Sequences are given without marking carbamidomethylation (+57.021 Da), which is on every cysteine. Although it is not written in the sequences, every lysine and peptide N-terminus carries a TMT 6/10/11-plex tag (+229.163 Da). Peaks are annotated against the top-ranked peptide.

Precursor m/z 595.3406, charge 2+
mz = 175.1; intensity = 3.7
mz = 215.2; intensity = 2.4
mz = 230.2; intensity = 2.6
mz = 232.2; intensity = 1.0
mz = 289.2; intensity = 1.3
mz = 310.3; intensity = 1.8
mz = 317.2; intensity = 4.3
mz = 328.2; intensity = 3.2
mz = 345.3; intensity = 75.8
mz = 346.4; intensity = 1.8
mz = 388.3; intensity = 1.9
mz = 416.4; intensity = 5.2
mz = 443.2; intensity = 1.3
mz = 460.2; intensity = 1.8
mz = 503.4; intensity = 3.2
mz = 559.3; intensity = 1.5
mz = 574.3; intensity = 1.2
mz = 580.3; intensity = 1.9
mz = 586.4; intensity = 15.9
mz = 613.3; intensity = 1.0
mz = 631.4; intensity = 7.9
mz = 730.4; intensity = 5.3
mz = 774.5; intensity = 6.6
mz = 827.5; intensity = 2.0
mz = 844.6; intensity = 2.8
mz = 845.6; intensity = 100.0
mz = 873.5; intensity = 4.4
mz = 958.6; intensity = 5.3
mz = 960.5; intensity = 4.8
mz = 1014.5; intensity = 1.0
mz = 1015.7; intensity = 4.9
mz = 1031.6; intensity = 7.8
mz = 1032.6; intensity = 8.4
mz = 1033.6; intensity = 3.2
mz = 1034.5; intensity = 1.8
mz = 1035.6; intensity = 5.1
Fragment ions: 175.1 y1 +R, 232.2 y2 +G, 345.3 y3 +L, 774.5 y7, 873.5 y8 +V, 317.2 b1 +S, 416.4 b2 +V, 503.4 b3 +S, 631.4 b4 +Q, 730.4 b5 +V, 845.6 b6 +D, 958.6 b7 +L, 1015.7 b8 +G, 215.2 y2-NH3, 328.2 y3-NH3, 827.5 b6-H2O, 289.2 a1, 388.3 a2, 586.4 precursor-H2O²⁺
Interpretation: SVSQVDLGR
Confidence in the match: almost certain
Molecular formula: C47[13C]4H89N14[15N]O17; Precursor error: +0.1 ppm; Bond coverage: 8 of 8; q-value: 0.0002; From protein: Membrane protein (PAPYR_5999, A0ABQ8ULF5); Location: 119-127; Precursor neutral mass: 1188.667 Da; Order not fixed by the main ion series: none

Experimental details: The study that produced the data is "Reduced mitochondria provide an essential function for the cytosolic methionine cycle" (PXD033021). The sample was prepared from Paratrimastix pyriformis. Sample conditions: material: cells; tmt channels: differential centrifugation subcellular fractions (LOPIT). Digestion enzyme: trypsin. The fragmentation method was CID, and the measurements were made on Orbitrap Fusion. Fragments were measured at unit resolution, so match them within 0.5 m/z.